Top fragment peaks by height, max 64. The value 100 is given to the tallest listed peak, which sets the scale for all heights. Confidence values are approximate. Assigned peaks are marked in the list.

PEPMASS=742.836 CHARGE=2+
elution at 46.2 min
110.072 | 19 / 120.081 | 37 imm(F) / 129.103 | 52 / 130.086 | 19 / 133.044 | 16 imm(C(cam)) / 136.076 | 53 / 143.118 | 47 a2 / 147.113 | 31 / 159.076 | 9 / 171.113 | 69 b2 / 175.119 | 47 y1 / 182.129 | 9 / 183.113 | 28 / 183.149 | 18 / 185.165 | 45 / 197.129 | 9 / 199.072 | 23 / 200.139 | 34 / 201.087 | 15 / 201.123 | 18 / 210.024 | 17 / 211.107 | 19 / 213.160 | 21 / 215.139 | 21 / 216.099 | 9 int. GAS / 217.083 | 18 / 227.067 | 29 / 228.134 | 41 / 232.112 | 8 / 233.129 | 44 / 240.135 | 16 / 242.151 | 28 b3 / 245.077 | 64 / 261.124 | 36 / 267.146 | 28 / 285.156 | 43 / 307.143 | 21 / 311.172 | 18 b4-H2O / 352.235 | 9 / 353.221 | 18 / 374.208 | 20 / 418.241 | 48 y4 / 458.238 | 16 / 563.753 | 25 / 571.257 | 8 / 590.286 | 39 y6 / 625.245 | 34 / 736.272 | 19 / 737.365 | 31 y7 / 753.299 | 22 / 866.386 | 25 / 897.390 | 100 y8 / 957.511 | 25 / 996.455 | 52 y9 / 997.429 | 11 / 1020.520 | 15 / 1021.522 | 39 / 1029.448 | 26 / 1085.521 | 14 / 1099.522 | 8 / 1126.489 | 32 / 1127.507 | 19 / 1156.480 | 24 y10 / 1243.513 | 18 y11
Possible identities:
#1 LGASC(+57.02)VC(+57.02)FGDSGVR (0.99)
Formula: C60H97N19O21S2
Calculated monoisotopic mass: 1483.6548 Da
Bonds covered: 9 of 13
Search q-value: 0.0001
From protein: indole-3-glycerol-phosphate synthase (PANT1444_LOCUS21489, A0A7S0NGD6)
Position in protein: 269-282
Taxon: Phaeocystis antarctica
Neutral mass: 1483.657 Da

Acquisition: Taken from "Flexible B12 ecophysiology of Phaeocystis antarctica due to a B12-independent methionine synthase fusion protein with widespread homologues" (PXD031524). Origin (species): Phaeocystis antarctica. The study examines how the Antarctic haptophyte Phaeocystis antarctica responds to a matrix of iron and vitamin B12 conditions, testing whether it requires B12. Cultures were analysed by label-free shotgun proteomics with proteogenomics, which detected a B12-independent methionine synthase fusion protein (MetE-fusion). Proteins were cut into peptides with trypsin. MS/MS acquired on Q Exactive.